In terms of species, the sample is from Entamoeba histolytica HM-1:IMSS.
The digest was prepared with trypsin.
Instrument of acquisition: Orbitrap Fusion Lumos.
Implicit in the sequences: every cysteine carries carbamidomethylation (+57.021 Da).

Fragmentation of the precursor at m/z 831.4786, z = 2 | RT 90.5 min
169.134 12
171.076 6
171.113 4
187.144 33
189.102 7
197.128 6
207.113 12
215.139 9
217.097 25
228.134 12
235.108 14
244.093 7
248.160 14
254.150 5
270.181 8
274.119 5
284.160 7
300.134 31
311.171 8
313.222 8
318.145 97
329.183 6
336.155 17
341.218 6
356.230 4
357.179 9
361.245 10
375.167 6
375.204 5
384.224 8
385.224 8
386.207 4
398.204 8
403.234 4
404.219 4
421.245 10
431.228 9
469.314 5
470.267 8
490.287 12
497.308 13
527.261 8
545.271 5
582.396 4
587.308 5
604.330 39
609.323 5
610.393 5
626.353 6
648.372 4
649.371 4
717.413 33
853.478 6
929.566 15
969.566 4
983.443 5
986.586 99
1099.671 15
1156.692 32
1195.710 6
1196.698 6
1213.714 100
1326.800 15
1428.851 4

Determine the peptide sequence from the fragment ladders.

From precursor m/z 831.4786 and charge 2+, the neutral mass comes to 1660.943 Da.

Reading from the C-terminal end, the y series starts at water plus a proton (19.018):
y2 248.160: +229.142 = a gap that fits K + T (order open)
y3 361.245: +113.085 = L/I
y4 490.287: +129.042 = E
y5 604.330: +114.043 = N
y6 717.413: +113.083 = L/I
y8 929.566: +212.153 = a gap that fits L/I + V (order open)
y9 986.586: +57.020 = G
y10 1099.671: +113.085 = L/I
y11 1156.692: +57.021 = G
y12 1213.714: +57.022 = G
y13 1326.800: +113.086 = L/I
Remaining mass between the last y ion and MH+: 335.15 = a gap of unknown composition

Here is the b series, read from the N-terminus and starting from a proton (1.007):
b2 235.108: +234.101 = a gap that fits A + Y, or F + S, or H + P (order open)
b3 336.155: +101.047 = T

Reading, N- to C-terminus: [234.101 Da]TLGGLG[212.153 Da]LNEL[229.142 Da] (unresolved stretches are given as masses). Each L may be isoleucine.

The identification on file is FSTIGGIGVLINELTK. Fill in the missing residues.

FS accounts for the 234.101 gap (calc. 234.100).
VL accounts for the 212.153 gap (calc. 212.152).
TK accounts for the 229.142 gap (calc. 229.143).
Whole peptide: calculated 1660.940 Da, measured 1660.943.

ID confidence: 0.99
Labelled peaks: 171.113 (int. IG); 187.144 (int. TI-CO); 197.128 (int. TI-H2O); 207.113 (a2); 215.139 (int. TI); 217.097 (b2-H2O); 228.134 (int. IN); 235.108 (b2); 244.093 (int. NE); 248.160 (y2); 270.181 (int. IGV); 318.145 (b3-H2O); 329.183 (int. TIGG); 336.155 (b3); 341.218 (int. LIN); 357.179 (int. INE); 361.245 (y3); 431.228 (b4-H2O); 490.287 (y4); 545.271 (b6-H2O); 587.308 (y5-NH3); 604.330 (y5); 717.413 (y6); 929.566 (y8); 969.566 (y9-NH3); 986.586 (y9); 1099.671 (y10); 1156.692 (y11); 1195.710 (y12-H2O); 1196.698 (y12-NH3); 1213.714 (y12); 1326.800 (y13)